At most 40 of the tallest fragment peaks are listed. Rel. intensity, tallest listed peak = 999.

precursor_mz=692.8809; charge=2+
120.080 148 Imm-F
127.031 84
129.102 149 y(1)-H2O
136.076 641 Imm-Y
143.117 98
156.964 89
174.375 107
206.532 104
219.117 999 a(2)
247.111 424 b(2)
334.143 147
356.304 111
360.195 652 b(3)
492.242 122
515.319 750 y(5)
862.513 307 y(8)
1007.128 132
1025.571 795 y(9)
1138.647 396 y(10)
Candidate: M[Oxidation]VLYSFLPSIAK
Conf.: high
Mods: oxidation on M1 | Calculated monoisotopic mass: 1383.7472 Da | Explained intensity: 84% | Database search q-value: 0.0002 | Taxon: Trichoplusia ni | Measured neutral mass: 1383.747 Da | Residues the ladder does not order: M1-V2, S5-L7, P8-K12

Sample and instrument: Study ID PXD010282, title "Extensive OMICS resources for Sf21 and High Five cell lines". Species in the dataset: Spodoptera frugiperda and Trichoplusia ni. Sample details: strain: High Five; material: cells; extract: tryptic peptides, high pH reversed-phase prefractionated; method: MaxQuant Andromeda peak list, HCD FTMS. The proteins underwent trypsin digestion. Multiply charged fragments may be listed at their singly charged m/z, since the data were charge-deconvoluted.